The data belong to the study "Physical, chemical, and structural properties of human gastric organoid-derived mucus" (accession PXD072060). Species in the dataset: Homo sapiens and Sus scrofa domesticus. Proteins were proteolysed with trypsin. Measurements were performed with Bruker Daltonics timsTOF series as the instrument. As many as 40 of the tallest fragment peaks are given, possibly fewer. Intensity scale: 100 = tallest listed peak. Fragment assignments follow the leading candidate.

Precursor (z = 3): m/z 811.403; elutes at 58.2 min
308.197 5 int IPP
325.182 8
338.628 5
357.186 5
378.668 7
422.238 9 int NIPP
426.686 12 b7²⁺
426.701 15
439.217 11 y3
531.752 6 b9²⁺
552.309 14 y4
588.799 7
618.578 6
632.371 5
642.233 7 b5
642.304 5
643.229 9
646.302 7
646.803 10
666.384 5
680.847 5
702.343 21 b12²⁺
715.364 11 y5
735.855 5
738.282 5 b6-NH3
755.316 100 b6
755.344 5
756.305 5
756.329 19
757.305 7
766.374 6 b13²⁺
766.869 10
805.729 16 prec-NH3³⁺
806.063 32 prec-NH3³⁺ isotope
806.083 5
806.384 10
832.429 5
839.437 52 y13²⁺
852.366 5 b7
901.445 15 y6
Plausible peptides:
#1 M[Oxidation]DHQNIPPLNNLQWYIYEK, probability 0.98
Molecular formula: C111H162N28O32S
Theoretical neutral mass: 2431.1631 Da
Bond coverage: 9 of 18
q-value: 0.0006
Protein's organism: Homo sapiens
Measured neutral mass: 2431.187 Da
Order taken from the database: M1-N5, P8-L9, N10-L12, Y17-K19